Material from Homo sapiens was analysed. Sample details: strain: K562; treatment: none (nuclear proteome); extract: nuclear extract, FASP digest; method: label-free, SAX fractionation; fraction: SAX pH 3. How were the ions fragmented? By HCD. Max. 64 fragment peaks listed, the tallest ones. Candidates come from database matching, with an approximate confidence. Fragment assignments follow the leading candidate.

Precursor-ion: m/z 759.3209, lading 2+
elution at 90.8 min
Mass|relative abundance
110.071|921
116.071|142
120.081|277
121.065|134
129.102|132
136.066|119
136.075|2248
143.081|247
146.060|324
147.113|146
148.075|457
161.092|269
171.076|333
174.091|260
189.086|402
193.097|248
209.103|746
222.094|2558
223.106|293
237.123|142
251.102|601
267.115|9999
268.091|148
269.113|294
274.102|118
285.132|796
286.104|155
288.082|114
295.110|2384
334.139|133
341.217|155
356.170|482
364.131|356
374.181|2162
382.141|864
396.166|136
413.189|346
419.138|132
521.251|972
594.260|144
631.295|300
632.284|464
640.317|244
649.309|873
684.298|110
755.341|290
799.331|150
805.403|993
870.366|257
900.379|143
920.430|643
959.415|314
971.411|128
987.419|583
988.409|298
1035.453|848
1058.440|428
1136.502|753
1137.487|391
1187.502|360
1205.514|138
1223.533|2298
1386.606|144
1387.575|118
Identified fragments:
- y2, 237.123
- y3, 374.181
- y4, 521.251
- y5, 649.309
- y7, 805.403
- y8, 920.430
- y9, 1035.453
- y10, 1136.502
- y11, 1223.533
- y12, 1386.606
- b2, 295.110
- b3, 382.141
- y1-18, 148.075
- y3-18, 356.170
- y5-17, 632.284
- y11-18, 1205.514
- b3-18, 364.131
- a2, 267.115
- ST-28 internal, 161.092
- ST-18 internal, 171.076
- ST internal, 189.086
- HA internal, 209.103
- YS-28 internal, 223.106
- YS internal, 251.102
- FH internal, 285.132
- DDG internal, 288.082
- STDD internal, 419.138
- H immonium, 110.071
- F immonium, 120.081
- Y immonium, 136.075
Proposed peptide: MYSTDDGVQFHAF [0.99]
Calculated mass: 1516.6293 Da; Share of listed intensity explained: 76%; Bond coverage: 10 of 12; Source protein: 116 kDa U5 small nuclear ribonucleoprotein component (EFTUD2, Q15029); Protein's organism: Homo sapiens; Measured neutral mass: 1516.627 Da